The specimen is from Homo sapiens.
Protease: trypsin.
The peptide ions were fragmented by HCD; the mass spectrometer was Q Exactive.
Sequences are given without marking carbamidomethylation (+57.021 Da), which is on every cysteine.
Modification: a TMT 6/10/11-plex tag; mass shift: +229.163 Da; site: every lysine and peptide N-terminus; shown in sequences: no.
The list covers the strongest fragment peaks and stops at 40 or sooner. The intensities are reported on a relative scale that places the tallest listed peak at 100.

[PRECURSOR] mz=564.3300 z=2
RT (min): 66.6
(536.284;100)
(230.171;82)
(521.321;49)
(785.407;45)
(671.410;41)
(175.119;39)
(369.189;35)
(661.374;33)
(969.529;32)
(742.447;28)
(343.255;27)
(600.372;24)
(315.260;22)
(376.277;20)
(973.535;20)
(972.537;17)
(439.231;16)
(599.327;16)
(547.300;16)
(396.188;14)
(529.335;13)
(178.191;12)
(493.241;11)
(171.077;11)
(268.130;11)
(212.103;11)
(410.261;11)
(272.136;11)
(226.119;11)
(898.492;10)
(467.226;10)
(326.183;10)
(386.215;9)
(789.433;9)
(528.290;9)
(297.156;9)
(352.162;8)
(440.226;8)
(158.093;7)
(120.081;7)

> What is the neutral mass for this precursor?
In daltons, 1126.645, from (m/z − 1.00728) × 2.

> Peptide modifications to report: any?
None.

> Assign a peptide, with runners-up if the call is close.
IWAAAPNR [99%]

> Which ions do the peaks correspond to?
y_1-NH3 158.093 | y_1 175.119 | whole tag 230.171 | y_2-NH3 272.136 | a_1 315.260 | b_1 343.255 | y_3-NH3 369.189 | y_3 386.215 | y_4-NH3 440.226 | y_5 528.290 | b_2 529.335 | y_6 599.327 | b_3 600.372 | b_4 671.410 | b_5 742.447 | y_7 785.407

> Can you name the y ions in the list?
y1, y3, y5, y6 and y7.

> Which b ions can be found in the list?
b1, b2, b3, b4 and b5.

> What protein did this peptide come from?
Arf-GAP with Rho-GAP domain, ANK repeat and PH domain-containing protein 1 (ARAP1, Q96P48), residues 541 to 548.

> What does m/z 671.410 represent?
The peak at m/z 671.410 comes from b_4, that is, the first 4 residues (IWAA), charge 1+.